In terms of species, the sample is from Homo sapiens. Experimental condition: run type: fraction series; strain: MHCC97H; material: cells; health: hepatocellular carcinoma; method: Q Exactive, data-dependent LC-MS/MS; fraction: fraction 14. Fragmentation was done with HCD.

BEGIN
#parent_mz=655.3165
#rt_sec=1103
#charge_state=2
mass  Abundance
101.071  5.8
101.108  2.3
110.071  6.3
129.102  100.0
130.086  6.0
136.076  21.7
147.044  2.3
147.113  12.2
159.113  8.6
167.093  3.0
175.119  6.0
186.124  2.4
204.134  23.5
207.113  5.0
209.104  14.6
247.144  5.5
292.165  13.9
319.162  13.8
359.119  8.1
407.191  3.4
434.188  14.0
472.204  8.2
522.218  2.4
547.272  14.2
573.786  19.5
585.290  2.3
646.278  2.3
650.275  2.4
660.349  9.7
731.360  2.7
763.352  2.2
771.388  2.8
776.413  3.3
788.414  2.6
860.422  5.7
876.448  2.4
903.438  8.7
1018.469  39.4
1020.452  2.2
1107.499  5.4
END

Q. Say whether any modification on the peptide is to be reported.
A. Modifications to report: none.

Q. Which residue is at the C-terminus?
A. Lysine, written K.

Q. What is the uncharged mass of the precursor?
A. 1308.618 Da = 2 × (m/z − 1.00728).

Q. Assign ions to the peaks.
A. y1 +K 147.113, y2 +G 204.134, y3 +D 319.162, y4 +D 434.188, y5 +L 547.272, y6 +L 660.349, y7 +Q 788.414, y8 +D 903.438, y9 +D 1018.469, y10 2+ +K 573.786, b2 +YK 292.165, b3 +D 407.191, b4 +D 522.218, b5 +Q 650.275, b6 +L 763.352, b7 +L 876.448, y1-H2O 129.102, y1-NH3 130.086, y2-H2O 186.124, y7-NH3 771.388, int(DDQ) 359.119, int(DDQL) 472.204, immonium Q 101.071, immonium K 101.108, immonium Y 136.076

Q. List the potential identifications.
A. {"YKDDQLLDDGK": "very high, 99%"}

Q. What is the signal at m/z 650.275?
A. The peak at m/z 650.275 comes from b5, that is, the first 5 residues (YKDDQ), charge 1+.